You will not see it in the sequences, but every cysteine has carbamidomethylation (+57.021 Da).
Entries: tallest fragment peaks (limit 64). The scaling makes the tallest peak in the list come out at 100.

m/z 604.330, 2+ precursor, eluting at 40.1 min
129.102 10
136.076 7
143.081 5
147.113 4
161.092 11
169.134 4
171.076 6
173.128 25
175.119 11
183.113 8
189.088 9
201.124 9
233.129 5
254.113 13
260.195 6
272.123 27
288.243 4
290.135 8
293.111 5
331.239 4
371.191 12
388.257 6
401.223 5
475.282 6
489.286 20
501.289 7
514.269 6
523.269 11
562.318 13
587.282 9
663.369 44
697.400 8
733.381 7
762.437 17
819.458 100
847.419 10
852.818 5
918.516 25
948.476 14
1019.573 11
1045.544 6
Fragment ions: y9 819.46 | y7 663.37 | b3-H2O 272.12 | TV-CO internal 173.13 | y10 918.52 | y8 762.44 | b11 948.48 | y6 562.32 | b4-H2O 371.19 | y11 1019.57 | a2 161.09 | y1-H2O 129.10 | TV internal 201.12 | b2 189.09 | b3 290.14 | TV-H2O internal 183.11 | b8 733.38 | y11-H2O++ 501.29 | y5 475.28 | y4 388.26 | b2-H2O 171.08 | y2 260.20 | y9-H2O++ 401.22 | y3 331.24 | y1 147.11
Top hit: TSTVGVTSSGALK [99%]
Molecular formula: C50H90N14O20
Matched intensity: 75%
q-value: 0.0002
Protein match: Uncharacterized protein (RvY_00396-1, A0A1D1UD31)
Observed mass: 1206.645 Da

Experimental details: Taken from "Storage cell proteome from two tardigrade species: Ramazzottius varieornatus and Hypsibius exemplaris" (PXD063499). The study's record names Ramazzottius varieornatus and Hypsibius exemplaris. Experimental condition: material: storage cells; treatment: starved 48 h. The enzyme used for digestion was trypsin. Instrument: Orbitrap Exploris 480, HCD.